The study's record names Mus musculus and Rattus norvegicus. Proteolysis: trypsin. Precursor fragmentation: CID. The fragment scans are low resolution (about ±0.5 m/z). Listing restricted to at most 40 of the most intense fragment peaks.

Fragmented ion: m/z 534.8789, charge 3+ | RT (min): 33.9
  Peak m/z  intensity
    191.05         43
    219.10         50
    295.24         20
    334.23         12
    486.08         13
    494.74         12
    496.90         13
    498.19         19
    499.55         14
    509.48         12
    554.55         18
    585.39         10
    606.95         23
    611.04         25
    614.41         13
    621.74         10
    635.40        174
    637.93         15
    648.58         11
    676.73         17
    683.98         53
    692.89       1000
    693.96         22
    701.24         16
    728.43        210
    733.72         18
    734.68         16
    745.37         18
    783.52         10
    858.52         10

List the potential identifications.
FADGC[Carbamidomethyl]GHLC[Carbamidomethyl]SYC[Carbamidomethyl]R, 99%

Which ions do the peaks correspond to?
692.89 is y11++; 728.43 is y12++; 683.98 is y11-H2O++; 219.10 is b2; 191.05 is a2; 606.95 is y9++

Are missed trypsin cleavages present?
Count: 0.

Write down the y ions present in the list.
y9, y11 and y12.